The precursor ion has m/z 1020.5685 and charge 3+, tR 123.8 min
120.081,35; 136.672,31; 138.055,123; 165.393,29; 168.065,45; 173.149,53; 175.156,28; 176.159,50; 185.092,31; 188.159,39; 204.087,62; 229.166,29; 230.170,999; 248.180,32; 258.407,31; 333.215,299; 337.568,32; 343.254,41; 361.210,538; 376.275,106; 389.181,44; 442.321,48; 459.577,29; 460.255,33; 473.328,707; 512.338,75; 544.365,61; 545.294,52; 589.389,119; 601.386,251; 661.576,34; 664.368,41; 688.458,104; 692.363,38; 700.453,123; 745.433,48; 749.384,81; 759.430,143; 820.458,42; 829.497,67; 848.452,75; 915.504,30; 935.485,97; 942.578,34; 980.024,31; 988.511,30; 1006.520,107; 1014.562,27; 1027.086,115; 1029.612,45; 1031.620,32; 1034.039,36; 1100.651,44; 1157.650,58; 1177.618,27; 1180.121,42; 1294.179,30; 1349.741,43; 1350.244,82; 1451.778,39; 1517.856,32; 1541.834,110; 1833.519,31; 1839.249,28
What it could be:
  [+229.1629]-MPSFGVSAPGK[+229.1629]PSQEASLEVGAPK[+229.1629] as its M+1 isotope, probability 90%
Modified residues: a TMT 6/10/11-plex tag on the N-terminus, a TMT 6/10/11-plex tag on K11 and a TMT 6/10/11-plex tag on K24
Matched intensity: 78%
Bond coverage: 18 of 23
Neutral mass: 3058.684 Da (M+1 peak)
Stretches of unproven order: P2-S3, P9-K11, P12-Q14
Peak annotations: 120.081 imm(F), 185.092 int(PS), 230.170 cleaved tag, 333.215 a1, 361.210 b1, 376.275 y1, 389.181 int(PSFG), 473.328 y2, 512.338 int(PGK[+229.1629]), 544.365 y3, 545.294 b3, 601.386 y4, 664.368 a4, 692.363 b4, 700.453 y5, 749.384 b5, 759.430 b11²⁺, 820.458 a6, 829.497 y6, 848.452 b6, 915.504 b14²⁺, 935.485 b7, 942.578 y7, 980.024 b15²⁺, 988.511 b8-H2O, 1006.520 b8, 1014.562 parent-NH3³⁺, 1027.086 y16²⁺, 1029.612 y8, 1100.651 y9, 1180.121 b19²⁺, 1349.741 y23²⁺, 1350.244 y23²⁺ M+1, 1517.856 b11, 1541.834 y13

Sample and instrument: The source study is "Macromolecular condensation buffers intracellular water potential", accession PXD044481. organism=Mus musculus. Recorded for this sample: material: primary lung fibroblasts; tmt channels: control, hypoosmotic, hyperosmotic, low temperature, high temperature (duplicates) mixed in one run. The digest was prepared with trypsin. Instrument = Q Exactive; fragmentation = HCD.